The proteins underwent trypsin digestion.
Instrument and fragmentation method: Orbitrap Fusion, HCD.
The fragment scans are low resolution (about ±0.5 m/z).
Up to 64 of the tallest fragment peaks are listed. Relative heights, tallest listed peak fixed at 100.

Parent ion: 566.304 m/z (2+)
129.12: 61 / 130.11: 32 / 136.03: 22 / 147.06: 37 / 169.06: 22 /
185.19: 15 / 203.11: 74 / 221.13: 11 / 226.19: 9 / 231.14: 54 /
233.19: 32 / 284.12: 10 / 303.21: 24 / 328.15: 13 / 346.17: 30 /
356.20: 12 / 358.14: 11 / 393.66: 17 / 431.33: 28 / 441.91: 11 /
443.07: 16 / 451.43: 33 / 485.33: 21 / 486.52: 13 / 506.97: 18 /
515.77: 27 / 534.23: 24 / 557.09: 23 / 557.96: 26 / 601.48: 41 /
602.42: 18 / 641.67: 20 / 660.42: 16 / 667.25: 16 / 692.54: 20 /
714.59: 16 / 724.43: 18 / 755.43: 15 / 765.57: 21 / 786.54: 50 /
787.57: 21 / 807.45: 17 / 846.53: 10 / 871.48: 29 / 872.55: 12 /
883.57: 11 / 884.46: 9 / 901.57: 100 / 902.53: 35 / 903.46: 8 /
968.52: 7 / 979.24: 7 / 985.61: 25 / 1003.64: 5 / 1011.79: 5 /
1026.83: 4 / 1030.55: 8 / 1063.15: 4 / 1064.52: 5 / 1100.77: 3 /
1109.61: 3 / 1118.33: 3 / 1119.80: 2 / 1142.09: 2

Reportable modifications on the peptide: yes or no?
No modifications to list.

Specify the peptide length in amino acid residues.
Number of residues: 11.

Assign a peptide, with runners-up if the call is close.
KPVGSETSQAK
How sure: 95%

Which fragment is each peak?
y1 (147.06), y3 (346.17), y5 (534.23), y8 (807.45), y10 (1003.64), b2 (226.19), b8 (786.54), b8^2 (393.66), y1-H2O (129.12), y3-H2O (328.15), b10-NH3 (968.52), precursor-H2O^2 (557.09), b8 iso1 (787.57)

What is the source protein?
Coiled-coil domain-containing protein 66 (CCDC66, A2RUB6), residues 71 to 81.

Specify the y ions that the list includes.
y1, y3, y5, y8 and y10.